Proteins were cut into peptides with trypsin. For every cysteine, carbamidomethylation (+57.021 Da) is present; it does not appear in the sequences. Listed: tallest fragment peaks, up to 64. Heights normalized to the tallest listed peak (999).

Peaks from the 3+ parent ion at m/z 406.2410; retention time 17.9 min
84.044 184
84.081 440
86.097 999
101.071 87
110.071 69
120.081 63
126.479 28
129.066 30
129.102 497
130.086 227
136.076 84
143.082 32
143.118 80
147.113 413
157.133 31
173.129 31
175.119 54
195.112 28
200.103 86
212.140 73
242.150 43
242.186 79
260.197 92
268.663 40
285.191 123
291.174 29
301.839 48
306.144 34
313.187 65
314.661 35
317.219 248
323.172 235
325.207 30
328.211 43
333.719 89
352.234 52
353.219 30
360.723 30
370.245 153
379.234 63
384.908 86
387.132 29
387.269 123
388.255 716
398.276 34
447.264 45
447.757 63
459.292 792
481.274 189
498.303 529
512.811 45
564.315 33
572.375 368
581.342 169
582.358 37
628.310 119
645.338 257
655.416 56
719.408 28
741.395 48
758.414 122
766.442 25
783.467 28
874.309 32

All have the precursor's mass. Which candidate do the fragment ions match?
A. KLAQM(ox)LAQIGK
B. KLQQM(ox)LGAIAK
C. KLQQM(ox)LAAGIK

Which one? C, KLQQM(ox)LAAGIK. Compare the matched b and y ions: 3 for A, 10 for B and 13 for C.

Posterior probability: 0.99
Annotated peaks: L/I immonium = 86.097; y5 = 459.292; y4 = 388.255; b4 = 498.303; y1-H2O = 129.102; K-NH3 immonium = 84.081; y1 = 147.113; y6 = 572.375; b5 = 645.338; y3 = 317.219; b5++ = 323.172; y1-NH3 = 130.086; b4-NH3 = 481.274; Q-NH3 immonium = 84.044; b5-CH4SO = 581.342; b3 = 370.245; b6 = 758.414; b5-NH3 = 628.310; y2 = 260.197; Q immonium = 101.071; int. AAG = 200.103; prec-CH4SO+++ = 384.908; b2 = 242.186; int. LAAG = 313.187; y7-CH4SO = 655.416; b3-H2O = 352.234; b6-NH3 = 741.395; int. LQ = 242.150; b5-NH3++ = 314.661; int. AA = 143.082; int. AG = 129.066; b3-NH3 = 353.219; y8-CH4SO = 783.467; y7 = 719.408